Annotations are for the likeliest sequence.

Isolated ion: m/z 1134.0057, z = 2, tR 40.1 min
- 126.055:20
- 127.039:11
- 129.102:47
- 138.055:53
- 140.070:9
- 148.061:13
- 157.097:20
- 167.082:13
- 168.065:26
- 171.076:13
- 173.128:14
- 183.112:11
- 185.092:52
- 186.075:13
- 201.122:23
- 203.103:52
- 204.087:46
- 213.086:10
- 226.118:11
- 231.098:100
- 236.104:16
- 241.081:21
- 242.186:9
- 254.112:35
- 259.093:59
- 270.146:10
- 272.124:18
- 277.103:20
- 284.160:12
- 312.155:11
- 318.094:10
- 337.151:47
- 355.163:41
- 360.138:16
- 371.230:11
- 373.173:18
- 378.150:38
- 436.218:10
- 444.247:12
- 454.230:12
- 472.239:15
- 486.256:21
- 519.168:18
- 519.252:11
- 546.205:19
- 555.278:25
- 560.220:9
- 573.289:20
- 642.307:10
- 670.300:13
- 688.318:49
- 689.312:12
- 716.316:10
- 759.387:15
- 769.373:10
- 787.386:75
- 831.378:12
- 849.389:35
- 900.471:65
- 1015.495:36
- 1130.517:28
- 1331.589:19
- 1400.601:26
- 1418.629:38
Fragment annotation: {"int TE": 231.098, "b7": 787.386, "b8": 900.471, "y2-H2O": 259.093, "int TE-CO": 203.103, "int SP": 185.092, "b6": 688.318, "b13": 1418.629, "y3": 378.150, "b9": 1015.495, "int SPS-H2O": 254.112, "y8": 849.389, "b10": 1130.517, "b13-H2O": 1400.601, "b5-H2O": 555.278, "int TV": 201.122, "b4": 486.256, "b5": 573.289, "y2": 277.103, "int SP-CO": 157.097, "b12": 1331.589, "int SPS": 272.124, "int PSST": 373.173, "y3-H2O": 360.138, "a7": 759.387, "int PSSTV": 472.239, "int TV-CO": 173.128, "int SP-H2O": 167.082, "b6-H2O": 670.300, "y1": 148.061, "y8-H2O": 831.378, "b3": 371.230, "int TV-H2O": 183.112, "b7-H2O": 769.373, "int TE-H2O": 213.086, "int DSD": 318.094, "b2": 242.186}
Shortlist:
1. KLEDSDVIDDSNSPSSTVTEE 99%
Monoisotopic mass: 2265.9972 Da
Precursor mass error: -0.2 ppm
Matched intensity: 66%
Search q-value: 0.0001
Precursor neutral mass: 2265.997 Da
Specificity: one end was not made by the enzyme
Residues whose order the peaks leave open: K1-L2, S11-N12, P14-V18

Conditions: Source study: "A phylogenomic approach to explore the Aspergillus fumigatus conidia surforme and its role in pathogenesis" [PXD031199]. Recorded for this sample: material: conidial surface peptides (trypsin shaving); medium: potato dextrose agar. Digestion: trypsin. The instrument used was Q Exactive HF.